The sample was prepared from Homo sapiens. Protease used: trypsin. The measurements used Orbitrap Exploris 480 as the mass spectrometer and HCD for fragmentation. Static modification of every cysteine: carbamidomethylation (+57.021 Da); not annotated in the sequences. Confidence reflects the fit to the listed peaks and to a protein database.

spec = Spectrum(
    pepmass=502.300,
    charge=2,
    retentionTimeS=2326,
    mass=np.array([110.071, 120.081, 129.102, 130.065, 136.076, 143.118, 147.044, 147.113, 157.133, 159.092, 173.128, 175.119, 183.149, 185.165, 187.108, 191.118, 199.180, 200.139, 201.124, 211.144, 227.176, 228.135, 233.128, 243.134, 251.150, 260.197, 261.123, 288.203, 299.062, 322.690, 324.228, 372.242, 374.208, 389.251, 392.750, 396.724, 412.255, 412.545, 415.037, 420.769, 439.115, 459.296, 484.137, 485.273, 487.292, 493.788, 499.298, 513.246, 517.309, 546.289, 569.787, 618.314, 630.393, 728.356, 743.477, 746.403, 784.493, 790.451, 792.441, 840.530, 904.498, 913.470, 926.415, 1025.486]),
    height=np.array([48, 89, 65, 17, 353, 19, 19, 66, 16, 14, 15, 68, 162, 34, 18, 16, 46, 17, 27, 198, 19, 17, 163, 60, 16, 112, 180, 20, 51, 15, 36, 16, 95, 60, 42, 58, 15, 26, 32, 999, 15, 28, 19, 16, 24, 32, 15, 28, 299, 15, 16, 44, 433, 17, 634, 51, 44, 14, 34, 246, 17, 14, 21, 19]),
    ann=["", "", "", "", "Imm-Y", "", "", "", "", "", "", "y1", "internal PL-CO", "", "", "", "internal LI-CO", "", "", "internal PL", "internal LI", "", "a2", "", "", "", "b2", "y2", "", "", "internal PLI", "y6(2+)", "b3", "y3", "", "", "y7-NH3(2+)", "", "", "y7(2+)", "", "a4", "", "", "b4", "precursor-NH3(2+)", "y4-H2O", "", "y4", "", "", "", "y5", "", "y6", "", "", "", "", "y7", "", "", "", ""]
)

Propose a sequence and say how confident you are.
YPLIQTLR (confident)

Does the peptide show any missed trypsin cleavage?
None were missed.

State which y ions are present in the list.
y1, y2, y3, y4, y5, y6 and y7.

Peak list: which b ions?
b2, b3 and b4.

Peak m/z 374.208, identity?
At m/z 374.208 the ion is b3, which denotes the first 3 residues (YPL), charge 1+.